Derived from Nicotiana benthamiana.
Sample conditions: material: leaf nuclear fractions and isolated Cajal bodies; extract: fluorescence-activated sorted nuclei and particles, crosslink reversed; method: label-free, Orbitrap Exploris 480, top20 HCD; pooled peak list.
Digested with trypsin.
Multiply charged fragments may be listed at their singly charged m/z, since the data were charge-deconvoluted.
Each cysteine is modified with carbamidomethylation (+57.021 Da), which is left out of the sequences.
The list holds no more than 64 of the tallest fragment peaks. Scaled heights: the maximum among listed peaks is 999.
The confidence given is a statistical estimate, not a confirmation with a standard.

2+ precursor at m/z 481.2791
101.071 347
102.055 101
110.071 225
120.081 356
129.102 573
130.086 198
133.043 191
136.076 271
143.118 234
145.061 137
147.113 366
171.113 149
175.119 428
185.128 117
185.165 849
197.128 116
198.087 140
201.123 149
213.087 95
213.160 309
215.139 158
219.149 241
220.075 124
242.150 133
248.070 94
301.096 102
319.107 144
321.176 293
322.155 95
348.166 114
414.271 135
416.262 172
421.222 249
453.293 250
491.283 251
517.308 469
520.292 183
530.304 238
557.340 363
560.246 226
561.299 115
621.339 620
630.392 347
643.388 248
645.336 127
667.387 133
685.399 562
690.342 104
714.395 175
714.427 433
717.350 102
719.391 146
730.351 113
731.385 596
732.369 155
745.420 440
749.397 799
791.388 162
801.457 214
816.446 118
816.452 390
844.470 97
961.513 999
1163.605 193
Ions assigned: y1 = 175.119; y2 = 322.155; y3 = 421.222; y4 = 520.292; y5 = 621.339; y6 = 749.397; b2 = 213.160; y5-CH4SO = 557.340; y6-CH4SO = 685.399; y6-H2O = 731.385; y6-NH3 = 732.369; y7-H2O = 844.470; a2 = 185.165; imm(Q) = 101.071
Leading candidate: VLQTVVM(+15.99)R
Posterior probability: 99%
Molecular formula: C41H76N12O12S | Calculated monoisotopic mass: 960.5426 Da | Precursor mass error: +1.0 ppm | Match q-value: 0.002 | Measured neutral mass: 960.544 Da | Order not fixed by the main ion series: V1-L2